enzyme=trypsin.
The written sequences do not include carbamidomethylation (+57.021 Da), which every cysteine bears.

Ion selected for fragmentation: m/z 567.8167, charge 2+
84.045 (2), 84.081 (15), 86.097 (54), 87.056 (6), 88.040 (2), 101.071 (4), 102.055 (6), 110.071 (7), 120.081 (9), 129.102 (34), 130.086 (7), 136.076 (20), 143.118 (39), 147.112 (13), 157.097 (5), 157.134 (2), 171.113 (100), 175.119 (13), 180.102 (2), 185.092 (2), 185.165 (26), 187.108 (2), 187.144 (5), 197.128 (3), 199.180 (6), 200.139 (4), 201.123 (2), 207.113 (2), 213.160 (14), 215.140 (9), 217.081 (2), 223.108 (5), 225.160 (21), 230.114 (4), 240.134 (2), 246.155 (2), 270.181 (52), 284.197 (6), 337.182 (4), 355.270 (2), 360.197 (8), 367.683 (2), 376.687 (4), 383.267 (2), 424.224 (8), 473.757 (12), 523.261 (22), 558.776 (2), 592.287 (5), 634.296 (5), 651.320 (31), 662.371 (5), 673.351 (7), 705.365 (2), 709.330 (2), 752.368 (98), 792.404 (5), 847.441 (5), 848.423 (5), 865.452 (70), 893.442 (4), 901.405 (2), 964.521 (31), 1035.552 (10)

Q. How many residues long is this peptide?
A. It has 10 residues.

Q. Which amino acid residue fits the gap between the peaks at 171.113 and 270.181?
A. The gap is 99.068, which matches valine (V), residue mass 99.068.

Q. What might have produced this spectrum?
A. VAVLTQYNAR, almost certain

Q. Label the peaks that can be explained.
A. 84.045 imm. Q-NH3, 86.097 imm. L/I, 87.056 imm. N, 101.071 imm. Q, 136.076 imm. Y, 143.118 a2, 171.113 b2, 175.119 y1, 185.165 internal-VL-CO, 187.144 internal-LT-CO, 197.128 internal-LT-H2O, 213.160 internal-VL, 215.140 internal-LT, 230.114 internal-TQ, 246.155 y2, 270.181 b3, 284.197 internal-AVL, 355.270 a4, 360.197 y3, 367.683 y6-H2O^2+, 376.687 y6^2+, 383.267 b4, 424.224 y7-H2O^2+, 473.757 y8-H2O^2+, 523.261 y4, 634.296 y5-NH3, 651.320 y5, 752.368 y6, 847.441 y7-H2O, 848.423 y7-NH3, 865.452 y7, 964.521 y8, 1035.552 y9

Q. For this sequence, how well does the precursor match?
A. The computed m/z is 567.8169; the error is therefore -0.4 ppm.

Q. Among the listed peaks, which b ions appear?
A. b2, b3 and b4.

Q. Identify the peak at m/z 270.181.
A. The m/z 270.181 peak is b3, meaning the first 3 residues (VAV), charge 1+.

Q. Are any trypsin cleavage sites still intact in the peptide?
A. Zero missed sites.